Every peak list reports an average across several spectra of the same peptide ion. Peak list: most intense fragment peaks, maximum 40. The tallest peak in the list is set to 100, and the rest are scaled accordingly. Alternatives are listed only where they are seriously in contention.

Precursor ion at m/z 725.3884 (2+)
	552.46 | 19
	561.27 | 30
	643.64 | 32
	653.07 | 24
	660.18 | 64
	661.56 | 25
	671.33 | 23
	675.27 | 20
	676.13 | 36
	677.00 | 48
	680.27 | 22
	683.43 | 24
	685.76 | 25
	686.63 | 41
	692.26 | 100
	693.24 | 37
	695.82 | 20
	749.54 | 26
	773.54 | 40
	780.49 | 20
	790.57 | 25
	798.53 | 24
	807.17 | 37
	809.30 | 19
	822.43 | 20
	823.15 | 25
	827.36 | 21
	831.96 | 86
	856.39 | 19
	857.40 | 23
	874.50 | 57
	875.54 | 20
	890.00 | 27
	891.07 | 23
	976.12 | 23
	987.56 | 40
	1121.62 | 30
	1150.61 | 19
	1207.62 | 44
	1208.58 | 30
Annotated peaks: y6 (660.18); y7 (773.54); b7 (790.57); y8-H2O (856.39); y8-NH3 (857.40); y8 (874.50); y8 M+1 (875.54); y9 (987.56); y10 (1150.61); y11 (1207.62); y11 M+1 (1208.58)
Rank 1: NKGYLTIGGIEER
Confidence: 99%
Matched intensity: 30%; Cleavages seen: 6 of 12; Protein: Plasmepsin III (PMIII, Q8IM15); Residues: 287-299; Species: Plasmodium falciparum; Residues the ladder does not order: N1-K2, G8-R13

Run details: In terms of species, the sample is from Plasmodium falciparum. Fragmentation: CID. MS2 resolution: low (0.5 m/z tolerance).